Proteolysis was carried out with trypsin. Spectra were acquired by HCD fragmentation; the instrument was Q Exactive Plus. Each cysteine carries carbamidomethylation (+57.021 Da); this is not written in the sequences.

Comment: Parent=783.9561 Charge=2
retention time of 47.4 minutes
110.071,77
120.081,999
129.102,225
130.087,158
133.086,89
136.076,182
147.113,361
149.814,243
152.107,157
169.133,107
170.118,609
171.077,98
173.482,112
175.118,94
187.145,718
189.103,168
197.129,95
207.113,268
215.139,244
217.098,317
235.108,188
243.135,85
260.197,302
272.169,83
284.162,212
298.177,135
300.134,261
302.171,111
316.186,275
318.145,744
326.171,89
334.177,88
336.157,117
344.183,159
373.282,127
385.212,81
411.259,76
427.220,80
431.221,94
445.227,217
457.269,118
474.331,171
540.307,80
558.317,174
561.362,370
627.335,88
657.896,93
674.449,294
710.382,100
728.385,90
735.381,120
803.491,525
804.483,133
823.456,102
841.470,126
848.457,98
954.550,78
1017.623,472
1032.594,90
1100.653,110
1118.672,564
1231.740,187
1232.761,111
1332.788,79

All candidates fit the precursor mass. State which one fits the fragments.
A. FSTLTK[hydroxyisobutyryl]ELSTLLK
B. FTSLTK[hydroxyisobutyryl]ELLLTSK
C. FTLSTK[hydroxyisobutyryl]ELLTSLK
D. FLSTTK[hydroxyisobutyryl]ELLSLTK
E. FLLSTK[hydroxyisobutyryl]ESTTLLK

Option A, FSTLTK[hydroxyisobutyryl]ELSTLLK. Matches (b and y ions) = 13 for A, 8 for B, 7 for C, 6 for D and 4 for E.

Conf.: 0.90
Ions assigned: 120.081: immonium F, 318.145: b3-H2O, 187.145: internal-TL-CO, 1118.672: y9, 803.491: y7, 1017.623: y8, 561.362: y5, 147.113: y1, 217.098: b2-H2O, 260.197: y2, 674.449: y6, 316.186: internal-TK[hydroxyisobutyryl], 207.113: a2, 215.139: internal-TL, 129.102: y1-H2O, 445.227: internal-TK[hydroxyisobutyryl]E, 284.162: internal-STL-H2O, 235.108: b2, 1231.740: y10, 558.317: internal-LTK[hydroxyisobutyryl]E, 474.331: y4, 344.183: internal-K[hydroxyisobutyryl]E, 130.087: y1-NH3, 298.177: internal-TK[hydroxyisobutyryl]-H2O, 373.282: y3, 457.269: internal-K[hydroxyisobutyryl]EL, 336.157: b3, 302.171: internal-STL, 1100.653: y9-H2O, 197.129: internal-TL-H2O, 657.896: y11-H2O++, 326.171: internal-K[hydroxyisobutyryl]E-H2O, 243.135: internal-EL, 427.220: internal-TK[hydroxyisobutyryl]E-H2O, 1332.788: y11